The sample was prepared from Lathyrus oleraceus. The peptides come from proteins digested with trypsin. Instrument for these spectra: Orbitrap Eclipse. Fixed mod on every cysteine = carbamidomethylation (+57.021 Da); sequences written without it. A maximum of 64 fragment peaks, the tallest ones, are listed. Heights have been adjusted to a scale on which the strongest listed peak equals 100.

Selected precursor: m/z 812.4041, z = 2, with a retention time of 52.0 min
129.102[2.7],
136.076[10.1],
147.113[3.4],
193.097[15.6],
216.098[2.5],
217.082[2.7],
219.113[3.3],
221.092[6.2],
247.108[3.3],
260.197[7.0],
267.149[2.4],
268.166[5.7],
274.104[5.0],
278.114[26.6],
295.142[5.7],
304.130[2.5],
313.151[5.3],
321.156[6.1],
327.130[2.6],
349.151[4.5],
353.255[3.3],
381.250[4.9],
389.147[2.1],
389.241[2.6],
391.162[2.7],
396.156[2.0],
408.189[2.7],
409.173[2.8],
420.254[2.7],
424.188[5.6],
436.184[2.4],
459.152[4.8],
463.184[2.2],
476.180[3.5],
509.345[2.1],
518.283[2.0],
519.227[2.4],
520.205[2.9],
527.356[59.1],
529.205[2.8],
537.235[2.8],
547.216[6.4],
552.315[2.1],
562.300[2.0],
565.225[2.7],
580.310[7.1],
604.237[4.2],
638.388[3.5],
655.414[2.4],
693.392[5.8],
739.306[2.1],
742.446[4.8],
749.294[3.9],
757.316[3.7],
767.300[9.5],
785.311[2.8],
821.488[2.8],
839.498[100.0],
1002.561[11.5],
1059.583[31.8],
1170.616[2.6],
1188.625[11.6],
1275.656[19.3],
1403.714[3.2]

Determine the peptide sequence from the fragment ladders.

The 2+ precursor at m/z 812.4041 corresponds to a neutral mass of 1622.794 Da.

Beginning at water plus a proton (19.018), read the y ions from the C-terminus:
y1 147.113: +128.095 = K
y2 260.197: +113.084 = L/I
y? 527.356: +267.159 = a gap that this step does not resolve
y? 655.414: +128.058 = Q
y? 742.446: +87.032 = S
y? 839.498: +97.052 = P
y? 1002.561: +163.063 = Y
y? 1059.583: +57.022 = G
y? 1188.625: +129.042 = E
y? 1275.656: +87.031 = S
y? 1403.714: +128.058 = a gap (could be Q, or A + G, in either order)
What is left from the last y ion to MH+: 220.09 = a gap (could be G + Y, in either order)

The b ions, taken from the N-terminus, build up from a proton (1.007):
b2 221.092: +220.085 = a gap (could be G + Y, in either order)
b3 278.114: +57.022 = G
b4 349.151: +71.037 = A
b5 436.184: +87.033 = S
b6 565.225: +129.041 = E
b8 785.311: +220.086 = a gap (could be G + Y, in either order)

These singly charged ions give only part of the sequence: (220.085 Da)GASEGYPSQ(267.159 Da)LK. I and L are not distinguished.

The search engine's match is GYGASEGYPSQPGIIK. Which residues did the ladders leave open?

GY weighs 220.085, for the gap of 220.085.
PGI weighs 267.158, for the gap of 267.159.
The whole peptide comes to 1622.794 Da, against 1622.794 measured.

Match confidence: firm
Identified fragments: 129.102 -> y1-H2O+; 136.076 -> Imm-Y; 147.113 -> y1+; 193.097 -> a2+; 216.098 -> int SQ; 217.082 -> int SE; 221.092 -> b2+; 260.197 -> y2+; 268.166 -> int PGI; 274.104 -> int SEG; 278.114 -> b3+; 295.142 -> int PSQ-H2O; 313.151 -> int PSQ; 321.156 -> a4+; 349.151 -> b4+; 381.250 -> int PGII; 408.189 -> a5+; 420.254 -> y8++; 436.184 -> b5+; 527.356 -> y5+; 547.216 -> b6-H2O+; 565.225 -> b6+; 580.310 -> int PSQPGI; 604.237 -> b7-H2O+; 638.388 -> y6-NH3+; 655.414 -> y6+; 742.446 -> y7+; 757.316 -> a8+; 767.300 -> b8-H2O+; 785.311 -> b8+; 821.488 -> y8-H2O+; 839.498 -> y8+; 1002.561 -> y9+; 1059.583 -> y10+; 1170.616 -> y11-H2O+; 1188.625 -> y11+; 1275.656 -> y12+; 1403.714 -> y14+